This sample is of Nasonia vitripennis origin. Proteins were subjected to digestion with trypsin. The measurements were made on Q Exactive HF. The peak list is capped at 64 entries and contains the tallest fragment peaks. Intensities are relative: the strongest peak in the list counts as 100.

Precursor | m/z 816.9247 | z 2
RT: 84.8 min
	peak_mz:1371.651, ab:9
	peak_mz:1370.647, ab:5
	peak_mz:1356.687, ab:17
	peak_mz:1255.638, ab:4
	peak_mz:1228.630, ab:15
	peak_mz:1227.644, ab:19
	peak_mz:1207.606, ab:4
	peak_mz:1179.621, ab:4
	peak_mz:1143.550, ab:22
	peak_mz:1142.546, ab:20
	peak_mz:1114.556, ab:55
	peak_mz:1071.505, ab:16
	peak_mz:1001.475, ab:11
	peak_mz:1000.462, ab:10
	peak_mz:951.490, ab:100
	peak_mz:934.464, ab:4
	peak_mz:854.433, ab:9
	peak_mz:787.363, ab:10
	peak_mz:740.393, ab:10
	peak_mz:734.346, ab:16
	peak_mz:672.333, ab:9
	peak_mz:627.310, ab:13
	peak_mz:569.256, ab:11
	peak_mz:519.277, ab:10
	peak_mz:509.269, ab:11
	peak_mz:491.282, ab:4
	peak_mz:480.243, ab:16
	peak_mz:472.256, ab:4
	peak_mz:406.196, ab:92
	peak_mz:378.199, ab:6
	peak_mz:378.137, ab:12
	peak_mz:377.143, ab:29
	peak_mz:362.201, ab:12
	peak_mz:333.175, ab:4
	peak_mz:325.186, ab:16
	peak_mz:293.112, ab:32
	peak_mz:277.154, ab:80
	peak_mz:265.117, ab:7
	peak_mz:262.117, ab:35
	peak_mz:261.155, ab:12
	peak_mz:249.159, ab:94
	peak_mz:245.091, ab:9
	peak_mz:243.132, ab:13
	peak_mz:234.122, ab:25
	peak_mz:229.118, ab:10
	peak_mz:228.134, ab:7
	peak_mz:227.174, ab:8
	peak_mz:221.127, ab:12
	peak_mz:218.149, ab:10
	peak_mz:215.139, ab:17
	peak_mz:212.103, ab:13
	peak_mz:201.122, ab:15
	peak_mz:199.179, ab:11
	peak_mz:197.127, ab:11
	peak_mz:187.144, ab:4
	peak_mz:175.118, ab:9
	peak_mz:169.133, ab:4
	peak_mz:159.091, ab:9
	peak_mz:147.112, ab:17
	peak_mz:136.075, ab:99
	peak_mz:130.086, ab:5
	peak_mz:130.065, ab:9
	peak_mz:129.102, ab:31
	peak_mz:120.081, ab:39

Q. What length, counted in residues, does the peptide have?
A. Residues: 13.

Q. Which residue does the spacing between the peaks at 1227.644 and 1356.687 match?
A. Gap 129.043: glutamate (E), residue mass 129.043.

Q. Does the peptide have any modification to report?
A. Modifications to report: none.

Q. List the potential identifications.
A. IYEIYPNLFFDAK
Conf.: probable

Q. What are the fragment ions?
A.
immonium F 120.08
y1-H2O 129.10
y1-NH3 130.09
immonium Y 136.08
y1 147.11
y2-NH3 201.12
internal-PN 212.10
internal-EI-CO 215.14
y2 218.15
internal-NL 228.13
internal-EI 243.13
a2 249.16
internal-YE-CO 265.12
b2 277.15
internal-YE 293.11
internal-PNL 325.19
y3 333.18
a3 378.20
b3 406.20
internal-PNLF 472.26
y4 480.24
a4 491.28
b4 519.28
internal-YEIY 569.26
y5 627.31
internal-PNLFFD 734.35
y6 740.39
y7 854.43
y8-NH3 934.46
y8 951.49
y9 1114.56
y10 1227.64
y11 1356.69

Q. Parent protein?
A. Uncharacterized protein (100118531, A0A7M6UVR8), residues 162 to 174 (other genes whose proteins hold it: 1).

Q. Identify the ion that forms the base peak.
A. m/z 951.490 is assigned as y8, that is, the last 8 residues (PNLFFDAK), charge 1+.